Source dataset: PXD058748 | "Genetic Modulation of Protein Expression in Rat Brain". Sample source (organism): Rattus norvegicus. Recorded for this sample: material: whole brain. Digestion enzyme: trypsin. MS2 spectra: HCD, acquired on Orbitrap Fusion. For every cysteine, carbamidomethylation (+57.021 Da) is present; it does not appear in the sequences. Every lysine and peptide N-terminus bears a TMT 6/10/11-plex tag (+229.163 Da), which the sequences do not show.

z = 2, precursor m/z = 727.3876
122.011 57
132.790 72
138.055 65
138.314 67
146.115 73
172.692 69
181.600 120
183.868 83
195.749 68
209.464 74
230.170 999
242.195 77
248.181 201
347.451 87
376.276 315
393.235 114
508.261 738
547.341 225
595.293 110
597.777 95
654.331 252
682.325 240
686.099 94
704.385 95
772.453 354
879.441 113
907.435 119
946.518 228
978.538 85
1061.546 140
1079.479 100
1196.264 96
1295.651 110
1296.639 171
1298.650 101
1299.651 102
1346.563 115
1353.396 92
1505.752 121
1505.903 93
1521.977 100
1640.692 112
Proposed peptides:
* YDSSPQGNK (confidence 99%)
Molecular formula: C57[13C]8H102N14[15N]2O21
Backbone bonds with an ion: 6 of 8
Protein match: von Willebrand factor A domain-containing protein 5A (Vwa5al1, D4A1U8)
Precursor neutral mass: 1452.761 Da
Identified fragments: whole tag at 230.170, y1+ at 376.276, b1+ at 393.235, b2+ at 508.261, y3+ at 547.341, b3+ at 595.293, a4+ at 654.331, b4+ at 682.325, y5+ at 772.453, a6+ at 879.441, b6+ at 907.435, y7+ at 946.518, y8+ at 1061.546